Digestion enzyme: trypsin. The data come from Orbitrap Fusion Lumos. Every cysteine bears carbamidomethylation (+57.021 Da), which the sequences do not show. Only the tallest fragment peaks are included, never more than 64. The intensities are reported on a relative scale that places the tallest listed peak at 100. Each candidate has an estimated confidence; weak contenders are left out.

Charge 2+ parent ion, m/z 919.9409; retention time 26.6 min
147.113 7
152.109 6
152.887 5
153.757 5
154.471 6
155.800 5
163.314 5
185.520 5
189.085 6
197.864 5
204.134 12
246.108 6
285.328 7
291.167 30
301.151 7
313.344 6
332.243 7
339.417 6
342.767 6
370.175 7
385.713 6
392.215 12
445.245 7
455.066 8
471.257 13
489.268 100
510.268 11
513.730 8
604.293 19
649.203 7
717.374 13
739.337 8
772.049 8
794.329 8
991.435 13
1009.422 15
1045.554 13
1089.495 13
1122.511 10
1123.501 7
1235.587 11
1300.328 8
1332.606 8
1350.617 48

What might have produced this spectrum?
KDGSEYNGGTILDPTSGK
Certainty: 99%
Also possible: nothing close

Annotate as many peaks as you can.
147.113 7 y(1)
152.109 6 ?
152.887 5 ?
153.757 5 ?
154.471 6 ?
155.800 5 ?
163.314 5 ?
185.520 5 ?
189.085 6 int TS
197.864 5 ?
204.134 12 y(2)
246.108 6 int TSG
285.328 7 ?
291.167 30 y(3)
301.151 7 b(3)
313.344 6 ?
332.243 7 ?
339.417 6 ?
342.767 6 ?
370.175 7 b(4)-H2O
385.713 6 ?
392.215 12 y(4)
445.245 7 ?
455.066 8 ?
471.257 13 y(5)-H2O
489.268 100 y(5)
510.268 11 ?
513.730 8 ?
604.293 19 y(6)
649.203 7 ?
717.374 13 y(7)
739.337 8 ?
772.049 8 ?
794.329 8 b(7)
991.435 13 ?
1009.422 15 b(10)
1045.554 13 y(11)
1089.495 13 ?
1122.511 10 b(11)
1123.501 7 ?
1235.587 11 b(12)
1300.328 8 ?
1332.606 8 b(13)-H2O
1350.617 48 b(13)

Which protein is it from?
DUF2147 domain-containing protein (Fjoh_3486, A5FE62), residues 89 to 106.